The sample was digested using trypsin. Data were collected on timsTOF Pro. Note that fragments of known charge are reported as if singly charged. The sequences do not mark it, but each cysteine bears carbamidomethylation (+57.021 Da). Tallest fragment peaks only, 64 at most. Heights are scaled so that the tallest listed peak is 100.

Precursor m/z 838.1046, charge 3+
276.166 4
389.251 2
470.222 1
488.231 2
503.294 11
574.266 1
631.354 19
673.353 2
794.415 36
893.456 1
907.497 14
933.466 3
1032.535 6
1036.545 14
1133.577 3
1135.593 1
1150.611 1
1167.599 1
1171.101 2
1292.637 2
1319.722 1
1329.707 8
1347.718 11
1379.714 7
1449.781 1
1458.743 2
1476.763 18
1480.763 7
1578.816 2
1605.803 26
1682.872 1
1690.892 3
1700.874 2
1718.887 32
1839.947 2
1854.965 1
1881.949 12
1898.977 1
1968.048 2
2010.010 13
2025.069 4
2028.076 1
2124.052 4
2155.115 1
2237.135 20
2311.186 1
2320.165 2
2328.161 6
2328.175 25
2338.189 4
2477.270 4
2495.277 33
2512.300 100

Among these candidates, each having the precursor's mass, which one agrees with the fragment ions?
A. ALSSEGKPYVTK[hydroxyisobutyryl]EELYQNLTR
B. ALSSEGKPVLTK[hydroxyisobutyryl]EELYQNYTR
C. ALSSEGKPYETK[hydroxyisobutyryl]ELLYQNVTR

Chosen: A (ALSSEGKPYVTK[hydroxyisobutyryl]EELYQNLTR). Looking at matched b and y ions, we get 27 for A, 9 for B and 11 for C.

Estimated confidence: 0.90
Fragment assignments: 276.166 y2 | 389.251 y3 | 503.294 y4 | 631.354 y5 | 794.415 y6 | 907.497 y7 | 1036.545 y8 | 1379.714 y10 | 1480.763 y11 | 1839.947 y14 | 1968.048 y15 | 2025.069 y16 | 2328.175 y19 | 488.231 b5 | 673.353 b7 | 933.466 b9 | 1032.535 b10 | 1133.577 b11 | 1347.718 b12 | 1476.763 b13 | 1605.803 b14 | 1718.887 b15 | 1881.949 b16 | 2010.010 b17 | 2124.052 b18 | 2237.135 b19 | 2338.189 b20 | 470.222 b5-H2O | 1329.707 b12-H2O | 1458.743 b13-H2O | 1700.874 b15-H2O | 2320.165 b20-H2O | 1319.722 a12 | 1690.892 a15 | 2512.300 precursor